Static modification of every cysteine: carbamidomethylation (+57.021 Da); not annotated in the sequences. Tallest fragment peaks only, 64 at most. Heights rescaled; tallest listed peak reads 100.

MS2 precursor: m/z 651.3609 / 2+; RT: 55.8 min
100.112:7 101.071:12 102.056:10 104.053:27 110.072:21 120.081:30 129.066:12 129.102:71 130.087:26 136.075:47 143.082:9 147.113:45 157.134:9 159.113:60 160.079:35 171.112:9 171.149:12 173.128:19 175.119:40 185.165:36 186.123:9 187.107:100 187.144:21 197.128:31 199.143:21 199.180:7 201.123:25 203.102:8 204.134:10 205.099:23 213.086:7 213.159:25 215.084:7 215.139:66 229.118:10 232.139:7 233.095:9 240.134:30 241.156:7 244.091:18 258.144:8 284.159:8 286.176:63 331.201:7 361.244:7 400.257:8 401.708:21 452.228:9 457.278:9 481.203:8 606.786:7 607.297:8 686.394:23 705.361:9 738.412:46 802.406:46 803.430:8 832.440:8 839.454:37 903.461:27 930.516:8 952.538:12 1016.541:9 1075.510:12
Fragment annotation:
147.113,y(1)
400.257,y(4)
457.278,y(5)
705.361,y(7)
802.406,y(8)
401.708,y(8)^2+
903.461,y(9)
452.228,y(9)^2+
1016.541,y(10)
187.107,b(2)
286.176,b(3)
129.102,y(1)-H2O
130.087,y(1)-NH3
738.412,y(8)-CH4SO
839.454,y(9)-CH4SO
952.538,y(10)-CH4SO
159.113,a(2)
104.053,M immonium
Top hit: SVVITPTM[Oxidation]GPGVK
Assignment confidence: almost certain, 99%
Elemental formula: C57H100N14O18S | Calculated monoisotopic mass: 1300.7061 Da | Error: +0.9 ppm | Share of listed intensity explained: 45% | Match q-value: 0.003 | Neutral mass: 1300.707 Da | Order taken from the database: S1-V2, T7-M8, P10-V12

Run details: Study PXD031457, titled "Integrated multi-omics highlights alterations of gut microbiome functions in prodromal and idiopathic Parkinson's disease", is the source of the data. Fecal proteins reduced (DTT), alkylated (iodoacetamide), SP3 bead clean-up, trypsin digestion, two peptide elution fractions; nanoLC on Acclaim PepMap C18 coupled via TriVersa NanoMate to Q Exactive HF, full MS 350-1550 m/z at 120,000 resolution, label-free. Recorded for this sample: organism: human gut metagenome; material: feces. The protease used was trypsin. Spectra from Q Exactive HF.